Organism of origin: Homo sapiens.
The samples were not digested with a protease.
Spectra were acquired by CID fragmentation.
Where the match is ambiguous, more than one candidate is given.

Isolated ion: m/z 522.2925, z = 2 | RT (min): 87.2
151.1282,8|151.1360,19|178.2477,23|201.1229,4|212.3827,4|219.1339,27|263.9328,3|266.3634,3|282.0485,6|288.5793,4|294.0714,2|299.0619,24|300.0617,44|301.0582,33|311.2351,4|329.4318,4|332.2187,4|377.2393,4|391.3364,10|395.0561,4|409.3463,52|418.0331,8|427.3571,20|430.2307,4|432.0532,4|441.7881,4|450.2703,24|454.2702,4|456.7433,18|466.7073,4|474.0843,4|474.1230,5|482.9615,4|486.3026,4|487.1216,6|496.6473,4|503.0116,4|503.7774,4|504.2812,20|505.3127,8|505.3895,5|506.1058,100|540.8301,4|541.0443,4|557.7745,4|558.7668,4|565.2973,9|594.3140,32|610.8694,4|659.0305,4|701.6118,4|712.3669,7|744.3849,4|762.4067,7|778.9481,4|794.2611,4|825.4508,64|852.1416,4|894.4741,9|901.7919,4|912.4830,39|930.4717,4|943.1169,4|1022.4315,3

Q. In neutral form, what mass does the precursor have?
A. M = (m/z − 1.00728) × 2 = 1042.570 Da.

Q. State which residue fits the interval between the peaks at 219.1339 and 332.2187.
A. The step is 113.0848; leucine or isoleucine (L/I) has residue mass 113.0841 and matches it.

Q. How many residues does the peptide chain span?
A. The peptide is 10 residues long.

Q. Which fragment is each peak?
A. 219.1339 (y2 +SL), 332.2187 (y3 +L), 594.3140 (y5 +DF), 762.4067 (y7 +PA), 450.2703 (b5), 565.2973 (b6 +D), 712.3669 (b7 +F), 825.4508 (b8 +L), 912.4830 (b9 +S), 201.1229 (y2-H2O), 894.4741 (b9-H2O)

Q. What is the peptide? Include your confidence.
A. LPAPADFLSL
ID confidence: high

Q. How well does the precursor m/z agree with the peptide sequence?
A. Theoretical m/z = 522.2922, thus error = +0.5 ppm.

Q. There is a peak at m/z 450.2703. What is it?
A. At m/z 450.2703: b5, corresponding to the first 5 residues (LPAPA), charge 1+.